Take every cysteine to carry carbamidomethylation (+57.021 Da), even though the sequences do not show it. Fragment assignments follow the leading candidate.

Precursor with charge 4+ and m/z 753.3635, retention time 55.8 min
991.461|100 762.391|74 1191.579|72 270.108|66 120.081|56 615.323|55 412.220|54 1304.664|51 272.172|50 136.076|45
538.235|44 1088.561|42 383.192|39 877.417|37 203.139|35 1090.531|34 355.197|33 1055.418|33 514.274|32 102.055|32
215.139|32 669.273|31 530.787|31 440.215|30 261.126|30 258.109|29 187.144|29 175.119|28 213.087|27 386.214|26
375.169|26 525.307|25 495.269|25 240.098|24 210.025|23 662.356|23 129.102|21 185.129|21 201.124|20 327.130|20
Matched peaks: 175.119 [y1] | 272.172 [y2] | 386.214 [y3] | 514.274 [y4] | 615.323 [y5] | 762.391 [y6] | 877.417 [y7] | 991.461 [y8] | 1090.531 [y9] | 1191.579 [y10] | 1304.664 [y11] | 261.126 [b2] | 375.169 [b3] | 538.235 [b4] | 669.273 [b5] | 1055.418 [b8] | 187.144 [internal IT-CO] | 201.124 [internal TV] | 213.087 [internal PD] | 215.139 [internal IT] | 240.098 [internal EQ-H2O] | 258.109 [internal EQ] | 270.108 [internal GPD] | 327.130 [internal GPDG] | 383.192 [internal IGPD] | 102.055 [imm E] | 120.081 [imm F] | 136.076 [imm Y]
Peptide: M(+15.99)LNYMEQEVIGPDGIITVNDFTQNPR
Est. probability: 99%
Molecular formula: C130H204N34O44S2
Theoretical neutral mass: 3009.4212 Da
Error: +1.2 ppm
Cleavages seen: 16 of 25
Organism: Homo sapiens
Measured neutral mass: 3009.425 Da
Order not fixed by the main ion series: M1-L2, E6-E8, V9-I15

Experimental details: The sample was taken from Homo sapiens. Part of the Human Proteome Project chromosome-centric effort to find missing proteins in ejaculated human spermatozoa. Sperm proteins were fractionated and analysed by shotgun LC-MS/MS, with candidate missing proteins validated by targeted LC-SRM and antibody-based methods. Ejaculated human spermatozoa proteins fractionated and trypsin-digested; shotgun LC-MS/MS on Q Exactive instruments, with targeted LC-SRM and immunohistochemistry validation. Conditions of this sample: material: ejaculated spermatozoa. Digestion was done with trypsin. MS2 fragmentation method: HCD.